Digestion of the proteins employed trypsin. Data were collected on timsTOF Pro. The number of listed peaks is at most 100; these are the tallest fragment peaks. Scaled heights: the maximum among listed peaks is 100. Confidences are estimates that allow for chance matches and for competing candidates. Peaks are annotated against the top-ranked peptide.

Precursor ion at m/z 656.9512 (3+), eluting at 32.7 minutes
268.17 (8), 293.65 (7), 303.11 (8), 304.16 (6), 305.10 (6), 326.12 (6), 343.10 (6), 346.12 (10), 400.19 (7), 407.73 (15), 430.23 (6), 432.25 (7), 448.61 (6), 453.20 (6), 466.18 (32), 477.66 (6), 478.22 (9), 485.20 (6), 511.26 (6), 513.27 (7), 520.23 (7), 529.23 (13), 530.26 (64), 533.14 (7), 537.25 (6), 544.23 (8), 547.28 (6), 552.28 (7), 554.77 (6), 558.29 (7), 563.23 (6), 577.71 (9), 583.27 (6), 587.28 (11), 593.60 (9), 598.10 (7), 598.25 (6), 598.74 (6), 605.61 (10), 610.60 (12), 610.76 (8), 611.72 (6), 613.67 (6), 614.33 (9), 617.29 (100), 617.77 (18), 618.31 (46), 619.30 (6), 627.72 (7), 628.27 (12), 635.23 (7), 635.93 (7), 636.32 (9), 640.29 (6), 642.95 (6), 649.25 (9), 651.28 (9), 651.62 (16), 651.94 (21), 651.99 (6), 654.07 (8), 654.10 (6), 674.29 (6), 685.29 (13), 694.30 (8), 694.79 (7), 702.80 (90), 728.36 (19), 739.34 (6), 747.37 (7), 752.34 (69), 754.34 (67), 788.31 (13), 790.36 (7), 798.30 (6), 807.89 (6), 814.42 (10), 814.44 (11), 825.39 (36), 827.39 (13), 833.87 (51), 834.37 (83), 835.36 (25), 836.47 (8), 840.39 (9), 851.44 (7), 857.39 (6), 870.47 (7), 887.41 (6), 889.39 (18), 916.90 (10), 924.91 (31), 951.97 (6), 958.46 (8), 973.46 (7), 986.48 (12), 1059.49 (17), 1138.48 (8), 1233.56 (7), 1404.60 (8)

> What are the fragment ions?
y2 +ER (304.16), y4 +PE (530.26), y5 +S (617.29), y6 +H (754.34), y7 +A (825.39), y9 +SF (1059.49), y11^2+ +NC(+71.04) (674.29), y12 +G (1404.60), y12^2+ (702.80), y13^2+ +V (752.34), y14^2+ +Y (833.87), b2 +C(+71.04)Q (303.11), b3 +Y (466.18), y15-NH3^2+ (889.39), p-NH3^3+ (651.28), y14^2+ isotope (834.37)

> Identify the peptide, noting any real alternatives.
{"C(+71.04)QYVGNC(+71.04)SFAHSPEER": "very high"}

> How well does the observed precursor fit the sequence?
Since the calculated m/z is 656.9491, the error works out to +3.2 ppm.

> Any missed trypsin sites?
Count: 0.

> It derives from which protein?
Zinc finger CCCH domain-containing protein 7A (ZC3H7A, Q8IWR0), residues 784 to 799 (not unique: other genes encoding it, 1).